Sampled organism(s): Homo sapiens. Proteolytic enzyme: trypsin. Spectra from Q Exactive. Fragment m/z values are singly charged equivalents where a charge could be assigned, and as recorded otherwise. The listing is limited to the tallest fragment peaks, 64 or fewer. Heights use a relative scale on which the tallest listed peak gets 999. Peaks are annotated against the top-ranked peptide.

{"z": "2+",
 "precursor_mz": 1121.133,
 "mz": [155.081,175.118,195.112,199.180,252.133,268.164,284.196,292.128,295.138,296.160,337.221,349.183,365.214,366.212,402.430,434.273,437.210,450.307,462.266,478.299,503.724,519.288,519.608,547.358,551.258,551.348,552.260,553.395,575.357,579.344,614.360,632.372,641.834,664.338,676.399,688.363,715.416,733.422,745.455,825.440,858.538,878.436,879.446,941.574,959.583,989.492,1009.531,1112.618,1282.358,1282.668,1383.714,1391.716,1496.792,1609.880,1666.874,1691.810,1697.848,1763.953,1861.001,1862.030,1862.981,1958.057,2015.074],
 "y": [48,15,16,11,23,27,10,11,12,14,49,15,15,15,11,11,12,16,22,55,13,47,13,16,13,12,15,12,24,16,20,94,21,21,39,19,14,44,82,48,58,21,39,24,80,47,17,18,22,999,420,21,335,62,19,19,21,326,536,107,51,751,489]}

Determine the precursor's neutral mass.
Neutral mass = 2 × (m/z − 1.00728) = 2240.251 Da.

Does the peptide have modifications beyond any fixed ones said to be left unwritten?
No, there is none to report.

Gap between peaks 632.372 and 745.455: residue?
Observed difference: 113.083. Matching residue: leucine or isoleucine (L/I). Residue mass: 113.084.

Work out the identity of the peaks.
155.081 internal GP | 175.118 y_1 | 195.112 internal PP | 199.180 a_2 | 252.133 internal GPP | 268.164 internal LGP | 284.196 b_3 | 296.160 internal TPP | 349.183 internal GPPP | 365.214 internal LGPP | 450.307 a_5 | 462.266 internal PPPGL | 478.299 b_5 | 547.358 a_6 | 575.357 b_6 | 579.344 internal PPGLLT | 614.360 b_7-H2O | 632.372 b_7 | 641.834 y_12^2 | 688.363 y_6 | 745.455 b_8 | 825.440 y_16-NH3^2 | 858.538 b_9 | 941.574 b_10-H2O | 959.583 b_10 | 989.492 y_9 | 1112.618 prec-NH3^2 | 1282.668 y_12 | 1383.714 y_13 | 1496.792 y_14 | 1609.880 y_15 | 1763.953 y_17 | 1861.001 y_18 | 1958.057 y_19 | 2015.074 y_20

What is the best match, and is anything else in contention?
LLGPPPGLLTPPVATELSQNAR
Reliability: 99%